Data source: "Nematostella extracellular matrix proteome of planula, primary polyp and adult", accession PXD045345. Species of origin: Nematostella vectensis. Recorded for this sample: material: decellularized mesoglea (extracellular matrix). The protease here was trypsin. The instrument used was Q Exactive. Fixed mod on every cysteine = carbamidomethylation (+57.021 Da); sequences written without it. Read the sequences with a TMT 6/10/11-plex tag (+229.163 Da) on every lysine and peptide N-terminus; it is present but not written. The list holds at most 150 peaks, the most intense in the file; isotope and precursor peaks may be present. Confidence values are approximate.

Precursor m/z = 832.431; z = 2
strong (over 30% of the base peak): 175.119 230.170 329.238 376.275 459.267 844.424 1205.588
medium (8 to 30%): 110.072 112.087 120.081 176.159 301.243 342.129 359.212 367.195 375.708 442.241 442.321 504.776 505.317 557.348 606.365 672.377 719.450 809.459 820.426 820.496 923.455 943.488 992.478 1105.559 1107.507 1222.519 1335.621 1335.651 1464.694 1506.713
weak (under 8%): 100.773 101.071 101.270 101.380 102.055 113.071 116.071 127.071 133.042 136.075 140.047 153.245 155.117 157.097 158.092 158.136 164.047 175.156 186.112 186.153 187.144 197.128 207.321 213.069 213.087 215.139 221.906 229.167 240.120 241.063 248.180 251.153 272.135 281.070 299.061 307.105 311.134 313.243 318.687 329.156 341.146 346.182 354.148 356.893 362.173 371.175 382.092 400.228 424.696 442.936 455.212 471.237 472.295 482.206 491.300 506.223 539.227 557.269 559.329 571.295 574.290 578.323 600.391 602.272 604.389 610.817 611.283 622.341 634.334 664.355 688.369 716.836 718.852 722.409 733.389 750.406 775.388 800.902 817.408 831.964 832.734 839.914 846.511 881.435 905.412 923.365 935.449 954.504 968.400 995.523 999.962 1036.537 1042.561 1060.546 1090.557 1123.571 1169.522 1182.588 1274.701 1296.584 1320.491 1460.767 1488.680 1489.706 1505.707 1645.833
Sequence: VLDDGDVFDLGNR
P(correct): 99%
Also possible: none found
Modifications: only the fixed ones
Molecular formula: C69[13C]4H115N18[15N]O25
Bonds covered: 11 of 12
Source protein: Metallo-beta-lactamase domain-containing protein (NEMVEDRAFT_v1g239195, A7RLS9)
Location: 141-153
Species: Nematostella vectensis
Neutral mass: 1662.847 Da
Stretches of unproven order: G11-N12
Ion assignments: [(175.119, "y1"), (346.182, "y3"), (459.267, "y4"), (574.290, "y5"), (820.426, "y7"), (935.449, "y8"), (992.478, "y9"), (1107.507, "y10"), (1222.519, "y11"), (1335.621, "y12"), (329.238, "b1"), (442.321, "b2"), (557.348, "b3"), (672.377, "b4"), (844.424, "b6"), (943.488, "b7"), (1090.557, "b8"), (1205.588, "b9"), (158.092, "y1-NH3"), (272.135, "y2-NH3"), (329.156, "y3-NH3"), (442.241, "y4-NH3"), (557.269, "y5-NH3"), (301.243, "a1"), (362.173, "DVF internal"), (112.087, "immonium R-NH3"), (120.081, "immonium F"), (230.170, "tag ion")]